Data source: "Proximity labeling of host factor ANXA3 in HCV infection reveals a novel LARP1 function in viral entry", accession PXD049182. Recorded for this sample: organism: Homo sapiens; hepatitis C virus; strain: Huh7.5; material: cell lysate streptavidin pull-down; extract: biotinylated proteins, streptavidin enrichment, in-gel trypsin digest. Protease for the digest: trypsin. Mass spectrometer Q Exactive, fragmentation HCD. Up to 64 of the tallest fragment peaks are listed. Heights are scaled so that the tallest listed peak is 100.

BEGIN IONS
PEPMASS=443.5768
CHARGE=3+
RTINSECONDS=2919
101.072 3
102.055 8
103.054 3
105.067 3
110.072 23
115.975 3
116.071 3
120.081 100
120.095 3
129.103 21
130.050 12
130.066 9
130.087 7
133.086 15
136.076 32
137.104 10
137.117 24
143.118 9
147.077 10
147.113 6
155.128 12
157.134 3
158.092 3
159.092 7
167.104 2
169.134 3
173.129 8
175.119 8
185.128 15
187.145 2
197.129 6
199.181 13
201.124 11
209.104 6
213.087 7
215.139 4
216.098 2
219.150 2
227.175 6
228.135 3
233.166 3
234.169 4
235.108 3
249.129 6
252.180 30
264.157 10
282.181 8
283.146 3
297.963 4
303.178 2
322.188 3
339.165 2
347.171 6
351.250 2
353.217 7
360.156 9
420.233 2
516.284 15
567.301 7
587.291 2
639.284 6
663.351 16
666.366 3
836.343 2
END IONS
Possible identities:
#1 K[+8.0142]APDFVFYAPR[+10.0083] [99%]
PTMs: a heavy SILAC label on K1 and a heavy SILAC label on R11
Explained intensity: 37%
Bonds covered: 7 of 10
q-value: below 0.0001
Precursor neutral mass: 1327.709 Da
Peak annotations: y1 +R[+10.0083] = 185.128; y2 +P = 282.181; y3 +A = 353.217; y4 +Y = 516.284; y5 +F = 663.351; b4 = 420.233; b5 +F = 567.301; b6 +V = 666.366; internal-PDF = 360.156; imm(F) = 120.081; imm(Y) = 136.076